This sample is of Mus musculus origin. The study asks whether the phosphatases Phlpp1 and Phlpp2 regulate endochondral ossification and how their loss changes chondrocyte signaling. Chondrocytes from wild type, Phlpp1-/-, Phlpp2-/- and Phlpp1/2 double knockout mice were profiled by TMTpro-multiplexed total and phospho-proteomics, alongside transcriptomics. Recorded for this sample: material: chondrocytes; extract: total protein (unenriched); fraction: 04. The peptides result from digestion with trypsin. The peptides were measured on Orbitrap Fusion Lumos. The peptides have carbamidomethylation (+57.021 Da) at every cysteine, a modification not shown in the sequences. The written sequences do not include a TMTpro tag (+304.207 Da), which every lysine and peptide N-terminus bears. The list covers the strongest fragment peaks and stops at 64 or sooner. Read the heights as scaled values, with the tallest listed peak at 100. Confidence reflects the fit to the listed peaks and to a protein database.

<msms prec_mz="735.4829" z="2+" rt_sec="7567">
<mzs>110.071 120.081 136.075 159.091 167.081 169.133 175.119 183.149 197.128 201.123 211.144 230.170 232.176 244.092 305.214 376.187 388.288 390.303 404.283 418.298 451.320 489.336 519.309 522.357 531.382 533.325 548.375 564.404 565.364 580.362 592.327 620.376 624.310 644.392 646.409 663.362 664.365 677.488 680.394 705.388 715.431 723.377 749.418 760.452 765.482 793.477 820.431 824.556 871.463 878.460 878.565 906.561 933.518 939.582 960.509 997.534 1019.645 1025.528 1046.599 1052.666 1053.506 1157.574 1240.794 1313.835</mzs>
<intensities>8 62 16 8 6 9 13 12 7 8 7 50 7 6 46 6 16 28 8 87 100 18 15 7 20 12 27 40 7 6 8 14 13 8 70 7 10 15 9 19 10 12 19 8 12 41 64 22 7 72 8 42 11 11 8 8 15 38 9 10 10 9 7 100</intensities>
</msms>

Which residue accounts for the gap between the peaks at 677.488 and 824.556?
They sit 147.068 apart, and that matches phenylalanine (F) (residue mass 147.068).

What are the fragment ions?
y1 +K 451.320 | y2 +L 564.404 | y3 +I 677.488 | y4 +F 824.556 | y5 +D 939.582 | y6 +L 1052.666 | b1 +L 418.298 | b2 +L 531.382 | b3 +D 646.409 | b4 +F 793.477 | b5 +I 906.561 | b6 +L 1019.645 | a1 390.303 | a4 765.482 | a5 878.565 | LDF internal 376.187 | imm(F) 120.081 | intact tag 305.214

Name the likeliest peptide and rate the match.
LLDFILK (prob. 90%)

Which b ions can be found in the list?
b1, b2, b3, b4, b5 and b6.

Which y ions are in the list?
y1, y2, y3, y4, y5 and y6.

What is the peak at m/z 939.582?
The peak at m/z 939.582 is the ion y5, which here means the last 5 residues (DFILK), charge 1+.

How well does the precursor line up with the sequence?
The calculated m/z equals 735.4830; accordingly, the error equals -0.1 ppm.